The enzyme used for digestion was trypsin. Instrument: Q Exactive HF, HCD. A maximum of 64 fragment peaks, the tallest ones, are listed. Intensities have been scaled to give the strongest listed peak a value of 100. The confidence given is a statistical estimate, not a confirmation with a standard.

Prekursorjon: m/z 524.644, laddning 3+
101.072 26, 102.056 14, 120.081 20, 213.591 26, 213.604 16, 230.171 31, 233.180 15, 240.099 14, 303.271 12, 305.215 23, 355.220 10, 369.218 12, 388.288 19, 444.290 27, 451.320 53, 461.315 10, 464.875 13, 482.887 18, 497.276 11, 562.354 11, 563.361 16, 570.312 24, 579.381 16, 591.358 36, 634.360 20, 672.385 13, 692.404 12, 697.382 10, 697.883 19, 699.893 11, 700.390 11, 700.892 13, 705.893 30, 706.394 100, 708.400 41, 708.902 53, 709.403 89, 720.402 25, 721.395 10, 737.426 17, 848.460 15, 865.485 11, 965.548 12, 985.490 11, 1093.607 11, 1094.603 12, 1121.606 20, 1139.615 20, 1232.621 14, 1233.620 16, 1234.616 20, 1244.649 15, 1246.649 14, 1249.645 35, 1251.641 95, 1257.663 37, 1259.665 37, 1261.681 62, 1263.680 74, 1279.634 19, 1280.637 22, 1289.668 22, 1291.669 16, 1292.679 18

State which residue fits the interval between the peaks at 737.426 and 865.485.
Observed 128.059, residue mass 128.059, matched to glutamine (Q).

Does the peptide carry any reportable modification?
Modified: yes (a TMTpro tag on the N-terminus and a TMTpro tag on K7).

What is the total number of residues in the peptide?
It has 7 residues.

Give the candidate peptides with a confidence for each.
[TMTpro]-RFEQQQK[TMTpro]
ID confidence: 98%
Other possibilities: none

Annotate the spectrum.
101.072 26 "imm. Q", 102.056 14 "imm. E", 120.081 20 "imm. F", 213.591 26 "n/a", 213.604 16 "n/a", 230.171 31 "n/a", 233.180 15 "n/a", 240.099 14 "n/a", 303.271 12 "n/a", 305.215 23 "whole tag", 355.220 10 "n/a", 369.218 12 "b3^2", 388.288 19 "n/a", 444.290 27 "n/a", 451.320 53 "y1", 461.315 10 "b1", 464.875 13 "n/a", 482.887 18 "n/a", 497.276 11 "b5^2", 562.354 11 "y2-17", 563.361 16 "n/a", 570.312 24 "n/a", 579.381 16 "y2", 591.358 36 "b2-17", 634.360 20 "n/a", 672.385 13 "n/a", 692.404 12 "n/a", 697.382 10 "n/a", 697.883 19 "n/a", 699.893 11 "n/a", 700.390 11 "n/a", 700.892 13 "n/a", 705.893 30 "n/a", 706.394 100 "n/a", 708.400 41 "n/a", 708.902 53 "n/a", 709.403 89 "n/a", 720.402 25 "b3-17", 721.395 10 "n/a", 737.426 17 "b3", 848.460 15 "b4-17", 865.485 11 "b4", 965.548 12 "n/a", 985.490 11 "n/a", 1093.607 11 "y6-18", 1094.603 12 "y6-18 13C", 1121.606 20 "b6", 1139.615 20 "n/a", 1232.621 14 "n/a", 1233.620 16 "n/a", 1234.616 20 "n/a", 1244.649 15 "n/a", 1246.649 14 "n/a", 1249.645 35 "n/a", 1251.641 95 "n/a", 1257.663 37 "n/a", 1259.665 37 "n/a", 1261.681 62 "n/a", 1263.680 74 "n/a", 1279.634 19 "n/a", 1280.637 22 "n/a", 1289.668 22 "n/a", 1291.669 16 "n/a", 1292.679 18 "n/a"